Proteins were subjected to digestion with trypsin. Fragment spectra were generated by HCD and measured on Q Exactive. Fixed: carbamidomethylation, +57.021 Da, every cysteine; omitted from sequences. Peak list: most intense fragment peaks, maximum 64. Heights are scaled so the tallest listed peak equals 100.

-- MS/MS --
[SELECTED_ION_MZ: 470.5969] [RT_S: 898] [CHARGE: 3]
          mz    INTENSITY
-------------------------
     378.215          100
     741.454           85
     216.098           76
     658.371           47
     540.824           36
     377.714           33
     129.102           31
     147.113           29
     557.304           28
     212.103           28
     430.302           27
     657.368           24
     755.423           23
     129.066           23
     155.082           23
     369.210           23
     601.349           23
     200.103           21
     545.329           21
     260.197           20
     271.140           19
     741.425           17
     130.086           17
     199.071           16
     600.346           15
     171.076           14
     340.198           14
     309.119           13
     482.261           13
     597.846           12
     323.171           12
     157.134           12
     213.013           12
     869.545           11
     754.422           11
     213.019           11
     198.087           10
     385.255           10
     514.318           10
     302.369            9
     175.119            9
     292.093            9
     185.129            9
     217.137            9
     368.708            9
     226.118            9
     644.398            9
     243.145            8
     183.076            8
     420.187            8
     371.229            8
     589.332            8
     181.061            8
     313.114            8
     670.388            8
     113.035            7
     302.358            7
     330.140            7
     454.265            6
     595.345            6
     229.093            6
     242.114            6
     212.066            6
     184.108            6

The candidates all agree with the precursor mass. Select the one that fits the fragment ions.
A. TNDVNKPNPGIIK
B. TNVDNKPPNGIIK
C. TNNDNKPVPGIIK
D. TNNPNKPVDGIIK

The peptide is TNNPNKPVDGIIK (D). Matching b and y ions: 5 for A, 5 for B, 7 for C and 12 for D.

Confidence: very high, 99%
Marked peaks:
ion	m/z
y1-18	129.102
y1-17	130.086
y1	147.113
b2-18	198.087
b2-17	199.071
b2	216.098
y2	260.197
b3-17	313.114
b3	330.140
int(PNK)	340.198
y7(2+)	371.229
y4	430.302
int(PVDGI)	482.261
y10(2+)	540.824
y5	545.329
y11-17(2+)	589.332
int(PVDGII)	595.345
y11(2+)	597.846
y6	644.398
y7	741.454
y8	869.545